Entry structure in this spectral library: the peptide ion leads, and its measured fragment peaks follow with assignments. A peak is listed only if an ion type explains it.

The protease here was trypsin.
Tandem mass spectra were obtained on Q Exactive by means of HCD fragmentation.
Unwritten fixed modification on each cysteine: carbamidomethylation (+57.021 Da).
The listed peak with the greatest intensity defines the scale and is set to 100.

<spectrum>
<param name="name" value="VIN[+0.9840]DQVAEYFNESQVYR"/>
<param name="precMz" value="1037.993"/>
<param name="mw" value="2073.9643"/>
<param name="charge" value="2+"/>
<productMz>136.0757 175.1189 185.1647 200.1389 201.0879 213.1598 228.1335 231.0616 244.0926 338.1817 343.1597 344.1447 359.1187 414.1949 437.2489 443.2135 458.1869 472.2029 511.2179 554.2484 565.3056 571.2725 652.3370 670.3342 781.3904 807.8731 895.4277 1042.4912 1205.5596 1317.5884 1334.6010 1387.6250 1388.6051 1405.6360 1504.7134 1615.7314 1632.7615 1862.8018</productMz>
<int>6 19 58 8 4 17 7 17 10 17 6 10 66 4 8 5 40 8 4 6 10 10 26 5 12 4 29 50 57 4 44 4 5 100 26 4 7 10</int>
<annotation>"imm Y" "y1" "a2" "int(QV-CO)" "int(AE)" "b2" "int(QV)" "int(N[+0.9840]D)" "int(DQ)" "y2" "int(DQV)" "int(IN[+0.9840]D)" "int(N[+0.9840]DQ)" "int(DQVA)" "y3" "b4" "int(N[+0.9840]DQV)" "int(IN[+0.9840]DQ)" "int(AEYF)" "b5-NH3" "y4" "b5" "y5" "b6" "y6" "y13-H2O++" "y7" "y8" "y9" "y10-NH3" "y10" "y11-H2O" "y11-NH3" "y11" "y12" "y13-NH3" "y13" "y15"</annotation>
</spectrum>
Probability: 98%